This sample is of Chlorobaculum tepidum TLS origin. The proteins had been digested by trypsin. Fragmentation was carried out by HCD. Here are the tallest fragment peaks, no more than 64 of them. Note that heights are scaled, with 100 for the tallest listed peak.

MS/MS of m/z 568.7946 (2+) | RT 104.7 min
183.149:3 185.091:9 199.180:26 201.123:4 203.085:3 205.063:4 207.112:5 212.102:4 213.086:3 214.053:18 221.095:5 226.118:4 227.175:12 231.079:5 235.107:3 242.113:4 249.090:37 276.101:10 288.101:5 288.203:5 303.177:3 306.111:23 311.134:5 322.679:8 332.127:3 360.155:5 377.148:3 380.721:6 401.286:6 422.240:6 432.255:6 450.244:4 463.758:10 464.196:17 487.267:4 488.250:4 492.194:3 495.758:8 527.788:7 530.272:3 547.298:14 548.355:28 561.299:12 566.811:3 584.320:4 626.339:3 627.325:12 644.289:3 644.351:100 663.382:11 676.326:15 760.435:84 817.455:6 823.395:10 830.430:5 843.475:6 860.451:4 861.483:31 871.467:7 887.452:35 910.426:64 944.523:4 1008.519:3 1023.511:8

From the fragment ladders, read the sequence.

Precursor record: m/z 568.7946 | charge 2+ | neutral mass 1135.575 Da.

Series: y; read from: C-terminus; start: water plus a proton (19.018):
y2 288.203: +269.185 = maybe L/I + R; order not shown
y3 401.286: +113.083 = L/I
y4 548.355: +147.069 = F
y5 663.382: +115.027 = D
y6 760.435: +97.053 = P
y7 861.483: +101.048 = T
y8 1008.519: +147.036 = M(+15.99)
Remaining mass between the last y ion and MH+: 128.06 = maybe Q, or A + G; order not shown

b series, reading in from the N-terminus, initial value a proton (1.007):
b ion 276.101: +275.094 = maybe M(+15.99) + Q; order not shown
b ion 377.148: +101.047 = T

Putting the steps together: <128.06>M[Oxidation]TPDFL<269.185>. This is not a full sequence. L stands for leucine or isoleucine, which have the same mass.

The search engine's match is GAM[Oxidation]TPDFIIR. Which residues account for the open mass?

128.06 = GA (calculated 128.059)
269.185 = IR (calculated 269.185)
Calculated mass 1135.570 Da; observed 1135.575 Da.

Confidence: 0.99
Annotation: 288.203 = y2; 401.286 = y3; 548.355 = y4; 663.382 = y5; 760.435 = y6; 380.721 = y6^2+; 861.483 = y7; 1008.519 = y8; 276.101 = b3; 377.148 = b4; 843.475 = y7-18; 422.240 = y7-18^2+; 944.523 = y8-64; 495.758 = y8-18^2+; 212.102 = b3-64; 360.155 = int(PDF)
Probable second peptide in the scan: TM[Oxidation]GWPPFAGR [z=2] - 249.090 = b2; 303.177 = y3; 306.111 = b3; 450.244 = y4; 492.194 = b4; 547.298 = y5; 644.351 = y6; 830.430 = y7; 887.452 = y8